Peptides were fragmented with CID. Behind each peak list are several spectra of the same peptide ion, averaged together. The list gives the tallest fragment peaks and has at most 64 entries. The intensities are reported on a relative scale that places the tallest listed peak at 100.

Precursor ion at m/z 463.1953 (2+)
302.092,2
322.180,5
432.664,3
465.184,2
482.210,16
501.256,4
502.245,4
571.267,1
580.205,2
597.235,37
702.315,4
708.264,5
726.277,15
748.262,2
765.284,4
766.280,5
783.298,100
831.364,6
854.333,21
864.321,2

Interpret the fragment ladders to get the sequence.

The neutral mass of the precursor (m/z 463.1953, 2+) is 924.376 Da.

y ladder as read from the C-terminus, with water plus a proton (19.018) as the base:
y2 322.180: +303.162 = a gap, perhaps F + R
y 482.210: +160.030 = a gap, perhaps C + G
y 597.235: +115.025 = D
y 726.277: +129.042 = E
y 783.298: +57.021 = G
y 854.333: +71.035 = A
From the last y ion up to MH+: 71.05 = A

The steps fix AAGED[160.030][303.162], where a mass stands for residues that they leave open.

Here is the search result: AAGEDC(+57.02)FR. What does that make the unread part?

- C(+57.02): calculated 160.031, observed 160.030
- FR: calculated 303.170, observed 303.162
Total: 924.376 Da calculated, 924.376 Da from the precursor.

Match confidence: 99%
Fragment ions: y6 (783.298), y4 (597.235), y7 (854.333), y3 (482.210), y5 (726.277), y5-H2O (708.264), y2 (322.180), y6-H2O (765.284), y4-NH3 (580.205), y3-NH3 (465.184), internal GED (302.092)